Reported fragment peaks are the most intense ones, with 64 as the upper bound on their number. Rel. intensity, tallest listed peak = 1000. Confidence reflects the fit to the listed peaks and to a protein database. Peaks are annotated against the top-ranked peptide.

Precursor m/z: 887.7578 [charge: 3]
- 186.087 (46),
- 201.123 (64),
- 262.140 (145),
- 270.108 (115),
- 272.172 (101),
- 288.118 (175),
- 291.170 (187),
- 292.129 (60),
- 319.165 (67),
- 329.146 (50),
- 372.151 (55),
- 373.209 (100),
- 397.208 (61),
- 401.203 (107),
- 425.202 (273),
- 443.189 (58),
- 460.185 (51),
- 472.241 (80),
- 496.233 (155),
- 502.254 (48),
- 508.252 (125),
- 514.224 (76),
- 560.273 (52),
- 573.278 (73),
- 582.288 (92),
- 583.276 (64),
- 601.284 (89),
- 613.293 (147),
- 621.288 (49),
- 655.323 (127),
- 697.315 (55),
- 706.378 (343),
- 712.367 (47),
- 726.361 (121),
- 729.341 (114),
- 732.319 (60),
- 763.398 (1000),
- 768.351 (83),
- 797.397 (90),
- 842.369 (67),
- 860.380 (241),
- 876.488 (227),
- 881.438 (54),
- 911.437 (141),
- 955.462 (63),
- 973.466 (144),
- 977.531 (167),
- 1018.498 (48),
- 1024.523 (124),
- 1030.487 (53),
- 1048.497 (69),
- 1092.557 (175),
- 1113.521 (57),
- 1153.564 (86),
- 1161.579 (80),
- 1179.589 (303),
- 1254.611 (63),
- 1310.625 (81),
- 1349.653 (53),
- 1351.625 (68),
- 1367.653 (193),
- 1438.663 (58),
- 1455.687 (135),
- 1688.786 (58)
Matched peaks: -
Putative IDs: unidentified
Precursor neutral mass: 2660.252 Da

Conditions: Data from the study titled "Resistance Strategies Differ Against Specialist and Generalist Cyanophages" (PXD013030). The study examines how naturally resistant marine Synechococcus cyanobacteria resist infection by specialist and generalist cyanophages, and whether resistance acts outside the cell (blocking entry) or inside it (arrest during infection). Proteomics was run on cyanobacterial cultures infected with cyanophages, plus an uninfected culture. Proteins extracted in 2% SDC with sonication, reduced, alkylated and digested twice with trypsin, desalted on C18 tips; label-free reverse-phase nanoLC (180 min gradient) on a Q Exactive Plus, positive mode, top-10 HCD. Experimental condition: organism: Synechococcus; treatment: cyanophage infection. Enzymatic digestion was performed using trypsin. Precursors were fragmented using HCD.